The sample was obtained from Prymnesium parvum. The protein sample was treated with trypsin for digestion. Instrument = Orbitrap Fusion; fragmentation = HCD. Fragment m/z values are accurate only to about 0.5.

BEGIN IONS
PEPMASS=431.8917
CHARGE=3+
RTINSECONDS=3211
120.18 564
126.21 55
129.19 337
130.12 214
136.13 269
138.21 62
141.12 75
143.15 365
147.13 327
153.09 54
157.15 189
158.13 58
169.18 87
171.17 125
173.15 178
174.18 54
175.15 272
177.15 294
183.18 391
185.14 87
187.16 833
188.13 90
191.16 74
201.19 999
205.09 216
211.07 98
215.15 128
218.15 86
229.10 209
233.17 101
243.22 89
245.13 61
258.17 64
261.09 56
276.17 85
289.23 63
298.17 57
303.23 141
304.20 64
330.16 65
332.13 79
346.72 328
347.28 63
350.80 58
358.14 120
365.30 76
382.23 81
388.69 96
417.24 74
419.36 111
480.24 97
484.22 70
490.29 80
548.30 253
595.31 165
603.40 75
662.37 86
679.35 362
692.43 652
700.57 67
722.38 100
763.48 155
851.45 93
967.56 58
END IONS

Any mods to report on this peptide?
No reportable modification.

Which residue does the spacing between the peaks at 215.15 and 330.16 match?
Delta = 115.01; match: aspartate (D) (residue mass 115.03).

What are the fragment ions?
147.13 (y1 +K) | 218.15 (y2 +A) | 365.30 (y3 +F) | 183.18 (y3^2) | 480.24 (y4 +D) | 722.38 (y6 +NK) | 851.45 (y7 +E) | 215.15 (b2 +TL) | 330.16 (b3 +D) | 129.19 (y1-H2O) | 347.28 (y3-H2O) | 417.24 (y7-H2O^2) | 187.16 (a2) | 120.18 (imm F)

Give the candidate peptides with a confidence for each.
TLDLENKDFAK
Posterior probability: 99%

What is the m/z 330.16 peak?
The signal at m/z 330.16 corresponds to b3, namely the first 3 residues (TLD), charge 1+.